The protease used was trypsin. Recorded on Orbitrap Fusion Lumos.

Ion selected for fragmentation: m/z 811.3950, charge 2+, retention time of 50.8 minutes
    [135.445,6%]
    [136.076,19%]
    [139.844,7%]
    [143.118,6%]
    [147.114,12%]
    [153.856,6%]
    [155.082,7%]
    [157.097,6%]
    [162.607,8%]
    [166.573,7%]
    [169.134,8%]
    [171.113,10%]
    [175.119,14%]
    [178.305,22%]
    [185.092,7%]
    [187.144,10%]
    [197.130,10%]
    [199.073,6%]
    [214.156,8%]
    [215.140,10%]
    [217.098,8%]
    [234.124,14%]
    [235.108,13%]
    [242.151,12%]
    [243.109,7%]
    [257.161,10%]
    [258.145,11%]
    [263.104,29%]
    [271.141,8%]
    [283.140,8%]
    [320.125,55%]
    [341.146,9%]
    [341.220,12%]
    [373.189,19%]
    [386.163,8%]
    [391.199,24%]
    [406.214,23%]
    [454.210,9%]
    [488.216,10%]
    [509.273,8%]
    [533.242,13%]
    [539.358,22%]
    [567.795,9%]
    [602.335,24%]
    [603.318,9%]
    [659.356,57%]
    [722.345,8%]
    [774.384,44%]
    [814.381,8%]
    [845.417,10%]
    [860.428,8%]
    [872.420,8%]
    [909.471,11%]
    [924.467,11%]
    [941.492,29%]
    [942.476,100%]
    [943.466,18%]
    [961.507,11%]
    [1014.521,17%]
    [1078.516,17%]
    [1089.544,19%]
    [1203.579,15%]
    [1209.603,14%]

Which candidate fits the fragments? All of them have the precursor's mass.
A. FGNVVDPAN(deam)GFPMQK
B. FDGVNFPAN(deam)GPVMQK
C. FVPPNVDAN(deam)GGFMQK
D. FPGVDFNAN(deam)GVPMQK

B, sequence FDGVNFPAN(deam)GPVMQK.

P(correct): 99%
Labelled peaks: 147.114: y1, 155.082: internal GP, 157.097: internal GV, 169.134: internal PV-28, 197.130: internal PV, 235.108: a2, 257.161: y2-18, 258.145: y2-17, 263.104: b2, 271.141: internal GVN, 320.125: b3, 341.146: internal PAN(deam)G, 406.214: y3, 533.242: b5, 602.335: y5, 659.356: y6, 774.384: y7, 845.417: y8, 942.476: y9, 1089.544: y10, 1203.579: y11